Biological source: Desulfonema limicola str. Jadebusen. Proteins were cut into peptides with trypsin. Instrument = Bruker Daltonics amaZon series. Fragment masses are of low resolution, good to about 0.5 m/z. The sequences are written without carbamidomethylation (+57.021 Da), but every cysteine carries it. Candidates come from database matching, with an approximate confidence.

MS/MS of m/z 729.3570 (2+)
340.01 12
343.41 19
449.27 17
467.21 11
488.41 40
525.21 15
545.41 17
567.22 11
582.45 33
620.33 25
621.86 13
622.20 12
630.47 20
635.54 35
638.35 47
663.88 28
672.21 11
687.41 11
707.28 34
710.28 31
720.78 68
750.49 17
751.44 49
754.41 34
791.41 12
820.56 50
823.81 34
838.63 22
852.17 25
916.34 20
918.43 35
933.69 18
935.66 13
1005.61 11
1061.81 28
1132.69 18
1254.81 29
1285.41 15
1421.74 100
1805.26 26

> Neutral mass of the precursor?
1456.699 Da, i.e. (m/z − 1.00728) × 2.

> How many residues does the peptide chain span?
16 amino acid residues.

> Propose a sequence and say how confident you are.
MGHAGAIISGNSGTGK (very strong, 99%)

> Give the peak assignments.
precursor-H2O 2+ 720.78; y9 820.56; b8 751.44; b7 638.35; y14 2+ 635.54; y8 707.28; b14 1254.81; y15 2+ 663.88; y12 1061.81; y7 or b7-H2O 620.33; b9 838.63; y13 1132.69; y10 933.69; y6-H2O 545.41; y5 449.27; b6 525.21; y13 2+ 567.22; y10 2+ 467.21

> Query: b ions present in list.
b6, b7, b8, b9 and b14.

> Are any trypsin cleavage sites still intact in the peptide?
The peptide contains none.

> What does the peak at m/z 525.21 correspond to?
The peak at m/z 525.21 is assigned to b6, which represents the first 6 residues (MGHAGA), charge 1+.

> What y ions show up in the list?
y5, y8, y9, y10, y12, y13, y14 and y15.